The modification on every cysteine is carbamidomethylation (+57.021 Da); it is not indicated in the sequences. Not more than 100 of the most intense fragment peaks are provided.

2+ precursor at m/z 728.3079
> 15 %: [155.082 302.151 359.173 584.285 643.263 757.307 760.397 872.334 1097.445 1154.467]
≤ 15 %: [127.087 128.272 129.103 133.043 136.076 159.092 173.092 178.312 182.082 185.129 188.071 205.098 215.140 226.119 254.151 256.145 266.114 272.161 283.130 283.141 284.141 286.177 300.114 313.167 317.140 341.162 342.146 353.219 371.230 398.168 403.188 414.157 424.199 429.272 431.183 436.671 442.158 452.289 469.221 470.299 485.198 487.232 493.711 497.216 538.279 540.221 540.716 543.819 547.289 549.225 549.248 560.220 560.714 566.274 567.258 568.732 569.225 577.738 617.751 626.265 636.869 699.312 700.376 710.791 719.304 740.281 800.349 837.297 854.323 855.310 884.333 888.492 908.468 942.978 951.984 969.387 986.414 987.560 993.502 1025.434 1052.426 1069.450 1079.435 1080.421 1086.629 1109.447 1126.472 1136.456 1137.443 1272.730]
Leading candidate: CRNPDNDPQGPW
Conf.: very strong, 99%
Modifications: only the fixed ones; Calculated mass: 1454.5997 Da; Backbone bonds with an ion: 9 of 11; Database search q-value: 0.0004
Interpreted peaks: 127.087 [int. GP-CO] | 133.043 [a_1] | 155.082 [int. GP] | 159.092 [immonium W] | 205.098 [y_1] | 226.119 [int. PQ] | 283.141 [int. PQG] | 284.141 [y_2-H2O] | 300.114 [b_2-NH3] | 302.151 [y_2] | 317.140 [b_2] | 341.162 [y_3-H2O] | 359.173 [y_3] | 398.168 [int. DPQG] | 403.188 [a_3] | 414.157 [b_3-NH3] | 431.183 [b_3] | 436.671 [b_7++] | 442.158 [int. PDND] | 469.221 [y_4-H2O] | 485.198 [b_8++] | 487.232 [y_4] | 540.221 [b_9-H2O++] | 540.716 [b_9-NH3++] | 549.225 [b_9++] | 567.258 [y_5-NH3] | 568.732 [b_10-H2O++] | 569.225 [b_10-NH3++] | 577.738 [b_10++] | 584.285 [y_5] | 617.751 [b_11-NH3++] | 626.265 [b_11++] | 643.263 [b_5] | 699.312 [y_6] | 719.304 [precursor-H2O++] | 740.281 [b_6-NH3] | 757.307 [b_6] | 854.323 [b_7-H2O] | 855.310 [b_7-NH3] | 872.334 [b_7] | 969.387 [b_8] | 1025.434 [y_9] | 1069.450 [a_9] | 1079.435 [b_9-H2O] | 1080.421 [b_9-NH3] | 1097.445 [b_9] | 1126.472 [a_10] | 1136.456 [b_10-H2O] | 1137.443 [b_10-NH3] | 1154.467 [b_10]

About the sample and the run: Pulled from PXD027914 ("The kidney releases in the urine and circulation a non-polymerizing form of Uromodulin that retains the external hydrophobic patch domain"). Source species: Homo sapiens. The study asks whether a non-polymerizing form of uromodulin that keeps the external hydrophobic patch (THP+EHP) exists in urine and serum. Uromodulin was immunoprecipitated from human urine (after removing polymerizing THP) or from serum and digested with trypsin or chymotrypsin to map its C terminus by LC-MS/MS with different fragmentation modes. Recorded for this sample: method: Orbitrap Fusion Lumos, chymotrypsin digest, EThcD. Digest: chymotrypsin. The peptide ions were fragmented by HCD.